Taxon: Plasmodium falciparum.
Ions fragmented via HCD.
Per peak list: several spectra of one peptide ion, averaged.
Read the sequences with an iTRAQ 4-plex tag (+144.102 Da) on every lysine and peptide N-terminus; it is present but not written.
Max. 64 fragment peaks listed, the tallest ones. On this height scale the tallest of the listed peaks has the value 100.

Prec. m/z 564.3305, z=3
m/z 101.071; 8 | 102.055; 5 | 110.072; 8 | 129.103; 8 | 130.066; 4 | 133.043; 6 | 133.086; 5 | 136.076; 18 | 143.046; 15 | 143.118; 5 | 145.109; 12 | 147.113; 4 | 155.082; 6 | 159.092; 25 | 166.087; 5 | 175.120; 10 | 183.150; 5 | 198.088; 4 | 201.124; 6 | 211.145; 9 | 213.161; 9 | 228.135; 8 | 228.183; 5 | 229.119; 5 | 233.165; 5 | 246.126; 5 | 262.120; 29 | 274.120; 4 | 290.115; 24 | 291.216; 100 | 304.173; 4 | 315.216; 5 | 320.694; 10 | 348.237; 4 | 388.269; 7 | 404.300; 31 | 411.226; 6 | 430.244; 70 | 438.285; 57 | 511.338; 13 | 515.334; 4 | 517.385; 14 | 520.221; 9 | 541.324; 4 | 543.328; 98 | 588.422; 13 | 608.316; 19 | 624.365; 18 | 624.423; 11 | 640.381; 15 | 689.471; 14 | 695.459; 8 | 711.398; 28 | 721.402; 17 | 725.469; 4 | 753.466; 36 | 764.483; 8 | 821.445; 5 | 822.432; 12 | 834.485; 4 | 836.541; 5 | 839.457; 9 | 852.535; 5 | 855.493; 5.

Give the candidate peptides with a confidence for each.
GIDIPLVQSWFK (prob. 99%)

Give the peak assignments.
y1: 291.22
y2: 438.29
y3: 624.37
y4: 711.40
y5: 839.46
b2: 315.22
b3: 430.24
b4: 543.33
b5: 640.38
b6: 753.47
b7: 852.54
y3-17^2+: 304.17
y5-18: 821.45
y5-17: 822.43
y5-18^2+: 411.23
a4: 515.33
a6: 725.47
internal IP-28: 183.15
internal ID-28: 201.12
internal IP: 211.15
internal LV: 213.16
internal VQ: 228.14
internal ID: 229.12
internal SW-28: 246.13
internal SW: 274.12
imm Q: 101.07
imm W: 159.09
whole tag: 145.11

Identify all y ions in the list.
y1, y2, y3, y4 and y5.

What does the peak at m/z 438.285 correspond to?
The m/z 438.285 peak is y2, meaning the last 2 residues (FK), charge 1+.